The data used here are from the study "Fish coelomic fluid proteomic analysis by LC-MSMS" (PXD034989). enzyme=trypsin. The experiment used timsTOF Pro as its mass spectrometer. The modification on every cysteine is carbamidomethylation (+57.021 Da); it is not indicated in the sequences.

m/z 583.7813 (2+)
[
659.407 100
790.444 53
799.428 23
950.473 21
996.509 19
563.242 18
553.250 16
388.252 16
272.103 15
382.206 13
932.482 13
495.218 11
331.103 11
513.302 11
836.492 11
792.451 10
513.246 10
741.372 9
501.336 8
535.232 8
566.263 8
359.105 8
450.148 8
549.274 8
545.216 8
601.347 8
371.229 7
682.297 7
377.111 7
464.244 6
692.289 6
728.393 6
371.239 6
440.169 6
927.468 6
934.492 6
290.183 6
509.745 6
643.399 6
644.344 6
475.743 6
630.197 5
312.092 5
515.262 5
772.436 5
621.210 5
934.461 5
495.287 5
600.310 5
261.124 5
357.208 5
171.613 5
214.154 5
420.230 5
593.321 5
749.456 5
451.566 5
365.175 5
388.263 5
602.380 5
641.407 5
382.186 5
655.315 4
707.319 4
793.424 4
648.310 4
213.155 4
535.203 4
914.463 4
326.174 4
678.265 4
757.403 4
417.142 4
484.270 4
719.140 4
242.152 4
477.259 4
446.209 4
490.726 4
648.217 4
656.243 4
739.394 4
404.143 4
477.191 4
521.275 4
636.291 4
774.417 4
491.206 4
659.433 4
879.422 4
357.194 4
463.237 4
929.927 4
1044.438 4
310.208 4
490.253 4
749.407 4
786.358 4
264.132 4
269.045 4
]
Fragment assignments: y6 (659.407); y7 (790.444); y8 (950.473); y3 (388.252); y4 (501.336); internal TCMG (450.148); y3-NH3 (371.229); b3 (377.111); y8^2 (475.743); y7-H2O (772.436); y5 (602.380)
Top hit: DTCMGTLQIK, 50% / DTCMGTLQLK, 50%
Measured neutral mass: 1165.548 Da